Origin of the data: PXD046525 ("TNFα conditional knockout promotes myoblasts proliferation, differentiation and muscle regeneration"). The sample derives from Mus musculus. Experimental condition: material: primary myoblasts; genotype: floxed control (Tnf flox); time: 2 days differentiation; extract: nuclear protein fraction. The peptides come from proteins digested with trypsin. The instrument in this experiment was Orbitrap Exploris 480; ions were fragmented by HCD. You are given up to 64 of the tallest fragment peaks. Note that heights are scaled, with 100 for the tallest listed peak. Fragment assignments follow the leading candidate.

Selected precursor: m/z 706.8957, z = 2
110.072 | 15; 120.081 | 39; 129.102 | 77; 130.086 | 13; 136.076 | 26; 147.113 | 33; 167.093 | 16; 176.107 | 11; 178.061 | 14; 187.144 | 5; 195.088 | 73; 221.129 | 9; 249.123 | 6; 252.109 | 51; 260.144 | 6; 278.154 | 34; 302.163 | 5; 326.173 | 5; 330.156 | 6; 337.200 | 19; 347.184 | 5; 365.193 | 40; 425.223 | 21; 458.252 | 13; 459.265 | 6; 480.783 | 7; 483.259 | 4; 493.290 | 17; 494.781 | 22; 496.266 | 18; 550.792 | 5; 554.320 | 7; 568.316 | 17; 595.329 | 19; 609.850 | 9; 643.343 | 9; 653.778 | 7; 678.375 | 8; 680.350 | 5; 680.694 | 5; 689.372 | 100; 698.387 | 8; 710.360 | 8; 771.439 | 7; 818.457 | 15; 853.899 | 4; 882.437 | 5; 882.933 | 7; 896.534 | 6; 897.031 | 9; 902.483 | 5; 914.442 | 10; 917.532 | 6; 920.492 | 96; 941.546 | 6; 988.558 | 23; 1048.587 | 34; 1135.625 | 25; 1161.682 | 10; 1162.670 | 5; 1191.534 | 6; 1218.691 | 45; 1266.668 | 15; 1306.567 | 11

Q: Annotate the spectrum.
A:
147.11 y1
278.15 y2
425.22 y3
496.27 y4
595.33 y5
710.36 y6
920.49 y8
1048.59 y9
1161.68 y10
1218.69 y11
609.85 y11^2
678.38 y12^2
195.09 b2
252.11 b3
365.19 b4
493.29 b5
818.46 b8
917.53 b9
459.27 b9^2
988.56 b10
494.78 b10^2
1135.63 b11
568.32 b11^2
1266.67 b12
129.10 y1-H2O
130.09 y1-NH3
260.14 y2-H2O
902.48 y8-H2O
347.18 b4-H2O
167.09 a2
337.20 a4
326.17 internal-PLD
643.34 internal-PLDVAF
110.07 Imm-H
120.08 Imm-F

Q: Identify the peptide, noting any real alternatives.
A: GHGLKPLDVAFMK (confidence 90%)

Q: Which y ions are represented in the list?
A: y1, y2, y3, y4, y5, y6, y8, y9, y10, y11 and y12.